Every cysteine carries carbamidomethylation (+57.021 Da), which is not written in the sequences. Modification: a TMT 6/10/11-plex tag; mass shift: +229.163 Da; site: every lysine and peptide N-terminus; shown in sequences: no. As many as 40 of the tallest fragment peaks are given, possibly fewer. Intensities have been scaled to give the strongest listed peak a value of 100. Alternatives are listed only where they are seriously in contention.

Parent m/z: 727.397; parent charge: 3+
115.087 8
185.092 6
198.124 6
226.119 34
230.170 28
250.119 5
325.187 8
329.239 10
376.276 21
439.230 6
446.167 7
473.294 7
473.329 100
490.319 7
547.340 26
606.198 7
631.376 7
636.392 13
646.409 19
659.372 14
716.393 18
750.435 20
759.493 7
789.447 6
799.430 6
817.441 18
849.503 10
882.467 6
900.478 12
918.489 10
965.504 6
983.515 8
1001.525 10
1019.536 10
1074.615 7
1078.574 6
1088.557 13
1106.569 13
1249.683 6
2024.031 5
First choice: VSGWGTTTSPQVNYPK, probability 99%
Monoisotopic mass: 2179.1679 Da; Matched intensity: 79%; Bond coverage: 13 of 15; Precursor neutral mass: 2179.169 Da
Peak identities: 185.092 -> internal SP; 198.124 -> internal PQ-CO; 226.119 -> internal PQ; 230.170 -> tag ion; 325.187 -> internal PQV; 329.239 -> b1+; 376.276 -> y1+; 439.230 -> internal PQVN; 473.294 -> b3+; 473.329 -> y2+; 631.376 -> a4+; 636.392 -> y3+; 659.372 -> b4+; 716.393 -> b5+; 750.435 -> y4+; 789.447 -> a6+; 799.430 -> b6-H2O+; 817.441 -> b6+; 849.503 -> y5+; 900.478 -> b7-H2O+; 918.489 -> b7+; 1001.525 -> b8-H2O+; 1019.536 -> b8+; 1074.615 -> y7+; 1078.574 -> a9+; 1088.557 -> b9-H2O+; 1106.569 -> b9+

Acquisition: Organism of origin: Homo sapiens. Sample conditions: material: esophageal biopsy; multiplexed: Barrett's esophagus, paired adjacent normal and non-Barrett's control biopsies. The peptides come from proteins digested with trypsin. The instrument used was Q Exactive HF-X. These are deconvoluted peaks, so an ion of higher charge, the precursor included, can appear at its 1+ m/z.